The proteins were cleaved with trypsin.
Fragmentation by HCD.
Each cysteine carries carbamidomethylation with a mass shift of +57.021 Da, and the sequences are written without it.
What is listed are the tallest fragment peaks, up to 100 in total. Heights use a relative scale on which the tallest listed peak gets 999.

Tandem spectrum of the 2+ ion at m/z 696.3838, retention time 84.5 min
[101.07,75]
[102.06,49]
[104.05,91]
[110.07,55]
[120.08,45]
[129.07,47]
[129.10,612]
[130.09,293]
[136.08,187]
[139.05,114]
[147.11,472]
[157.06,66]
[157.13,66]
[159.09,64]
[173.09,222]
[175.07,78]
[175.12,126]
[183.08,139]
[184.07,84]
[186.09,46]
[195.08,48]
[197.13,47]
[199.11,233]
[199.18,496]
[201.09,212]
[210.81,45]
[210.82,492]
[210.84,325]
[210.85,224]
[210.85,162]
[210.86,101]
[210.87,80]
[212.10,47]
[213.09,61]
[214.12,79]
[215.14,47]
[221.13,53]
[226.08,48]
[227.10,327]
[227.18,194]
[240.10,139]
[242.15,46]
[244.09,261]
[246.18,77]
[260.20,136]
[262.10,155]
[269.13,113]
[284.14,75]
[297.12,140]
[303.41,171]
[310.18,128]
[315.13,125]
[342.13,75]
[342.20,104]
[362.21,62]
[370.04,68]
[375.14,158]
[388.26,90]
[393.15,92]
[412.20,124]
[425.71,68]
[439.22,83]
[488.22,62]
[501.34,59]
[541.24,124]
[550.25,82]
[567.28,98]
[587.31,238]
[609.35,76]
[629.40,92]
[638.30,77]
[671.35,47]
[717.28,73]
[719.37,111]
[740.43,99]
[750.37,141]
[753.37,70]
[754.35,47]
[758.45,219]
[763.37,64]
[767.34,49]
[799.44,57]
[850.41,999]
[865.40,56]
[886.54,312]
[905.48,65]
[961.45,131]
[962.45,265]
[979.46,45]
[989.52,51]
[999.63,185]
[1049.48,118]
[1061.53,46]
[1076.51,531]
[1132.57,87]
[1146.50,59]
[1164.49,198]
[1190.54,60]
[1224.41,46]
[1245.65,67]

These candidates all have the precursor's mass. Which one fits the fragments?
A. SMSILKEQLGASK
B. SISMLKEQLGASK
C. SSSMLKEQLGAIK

SSSMLKEQLGAIK, listed as C. Matched b and y ions stand at 3 for A, 3 for B and 16 for C.

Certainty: high
Assignments:
101.07,immonium Q
102.06,immonium E
104.05,immonium M
129.10,y1-18
130.09,y1-17
147.11,y1
157.06,b2-18
175.07,b2
242.15,internal-LGA
244.09,b3-18
260.20,y2
262.10,b3
375.14,b4-18
388.26,y4
393.15,b4
488.22,b5-18
501.34,y5
609.35,y11^2
629.40,y6
740.43,y7-18
758.45,y7
763.37,b7
886.54,y8
999.63,y9
1061.53,b10
1132.57,b11
1245.65,b12
Further peaks fit a co-eluting peptide: LLDSPDYPEDVK (2+), giving b2 227.18, y2 246.18, b3 342.20, y5 587.31, y6 750.37, y7 865.40, y8 962.45, y9 1049.48